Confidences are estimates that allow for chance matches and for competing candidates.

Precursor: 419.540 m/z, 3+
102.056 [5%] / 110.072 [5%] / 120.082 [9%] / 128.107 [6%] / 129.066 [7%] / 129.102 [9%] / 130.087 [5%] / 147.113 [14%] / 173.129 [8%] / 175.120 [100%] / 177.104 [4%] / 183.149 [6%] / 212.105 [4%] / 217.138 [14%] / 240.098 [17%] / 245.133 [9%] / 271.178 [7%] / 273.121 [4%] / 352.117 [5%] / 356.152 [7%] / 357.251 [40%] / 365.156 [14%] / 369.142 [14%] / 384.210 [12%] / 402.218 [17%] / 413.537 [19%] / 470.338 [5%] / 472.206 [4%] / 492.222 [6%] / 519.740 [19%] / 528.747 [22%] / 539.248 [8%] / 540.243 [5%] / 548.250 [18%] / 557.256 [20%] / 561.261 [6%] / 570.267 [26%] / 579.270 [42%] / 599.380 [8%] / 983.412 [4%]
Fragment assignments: y1 +R (175.120) | y4 +AMD (492.222) | y8(2+) (472.206) | y9(2+) +L (528.747) | y10(2+) +T (579.270) | y2-NH3 (273.121) | y9-H2O(2+) (519.740) | y10-H2O(2+) (570.267) | a2 (173.129) | precursor-H2O(3+) (413.537) | KAA internal (271.178) | KAAM internal (402.218)
Call: VTLVDKAAMDR with a calcium ion in place of two protons (+37.947 Da); the site is not settled (confidence 90%)
Measured neutral mass: 1255.598 Da

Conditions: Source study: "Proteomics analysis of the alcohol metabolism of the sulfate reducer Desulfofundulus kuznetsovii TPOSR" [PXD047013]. The biological material was derived from Desulfofundulus sp. TPOSR. Sample conditions: strain: TPOSR (DSM 110707); genome: GCF_011393055.1; material: cells; treatment: lactate (20 mM) as electron donor; time: mid-exponential phase. The sample was digested using trypsin. MS/MS on Orbitrap Exploris 480, fragmentation by HCD.